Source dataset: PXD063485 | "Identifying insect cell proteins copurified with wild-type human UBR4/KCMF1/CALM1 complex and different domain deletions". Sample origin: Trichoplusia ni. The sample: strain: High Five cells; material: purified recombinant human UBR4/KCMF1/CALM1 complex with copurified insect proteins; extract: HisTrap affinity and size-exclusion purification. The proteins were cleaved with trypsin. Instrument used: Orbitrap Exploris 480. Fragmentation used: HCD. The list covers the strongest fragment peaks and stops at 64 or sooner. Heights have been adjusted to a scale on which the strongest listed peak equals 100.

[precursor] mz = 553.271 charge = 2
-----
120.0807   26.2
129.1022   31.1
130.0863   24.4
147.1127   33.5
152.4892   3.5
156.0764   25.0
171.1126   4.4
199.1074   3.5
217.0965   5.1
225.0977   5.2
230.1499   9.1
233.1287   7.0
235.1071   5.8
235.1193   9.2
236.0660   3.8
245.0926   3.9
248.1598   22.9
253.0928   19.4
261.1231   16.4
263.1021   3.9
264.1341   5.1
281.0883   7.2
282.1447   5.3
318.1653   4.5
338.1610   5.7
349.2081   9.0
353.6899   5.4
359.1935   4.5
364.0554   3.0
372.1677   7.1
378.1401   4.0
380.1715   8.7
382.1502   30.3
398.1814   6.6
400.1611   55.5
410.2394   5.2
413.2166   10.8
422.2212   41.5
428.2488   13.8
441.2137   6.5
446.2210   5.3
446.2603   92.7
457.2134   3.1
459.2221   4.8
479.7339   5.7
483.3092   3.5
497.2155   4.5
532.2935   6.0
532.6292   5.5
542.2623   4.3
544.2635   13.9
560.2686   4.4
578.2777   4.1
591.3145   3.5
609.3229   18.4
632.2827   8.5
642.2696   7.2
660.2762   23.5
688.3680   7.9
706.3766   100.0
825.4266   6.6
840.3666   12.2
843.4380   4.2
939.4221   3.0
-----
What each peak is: 706.3766 y6; 446.2603 y4; 400.1611 b3; 422.2212 y7^2+; 147.1127 y1; 129.1022 y1-H2O; 382.1502 b3-H2O; 120.0807 imm(F); 130.0863 y1-NH3; 660.2762 b5; 248.1598 y2; 253.0928 internal DH; 609.3229 y5; 261.1231 internal PY; 544.2635 parent-H2O^2+; 428.2488 y4-H2O; 840.3666 b7-H2O; 413.2166 y7-H2O^2+; 235.1193 internal HP; 230.1499 y2-H2O; 349.2081 y3; 632.2827 a5; 688.3680 y6-H2O; 642.2696 b5-H2O; 372.1677 a3; 233.1287 internal PY-CO; 398.1814 internal HPY; 825.4266 y7-H2O; 235.1071 a2; 479.7339 y8^2+; 353.6899 y6^2+; 225.0977 internal DH-CO; 459.2221 internal PYPT; 497.2155 b4; 171.1126 internal PT-CO; 560.2686 internal PYPTT; 843.4380 y7; 245.0926 b2-H2O; 263.1021 b2; 591.3145 y5-H2O; 199.1074 internal PT
Candidate peptides:
1. FDHPYPTTK | confident, 99%
Molecular formula: C52H72N12O15; Calculated monoisotopic mass: 1104.5240 Da; Matched intensity: 85%; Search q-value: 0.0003; Protein's organism: Trichoplusia ni; Specificity: one end was not made by the enzyme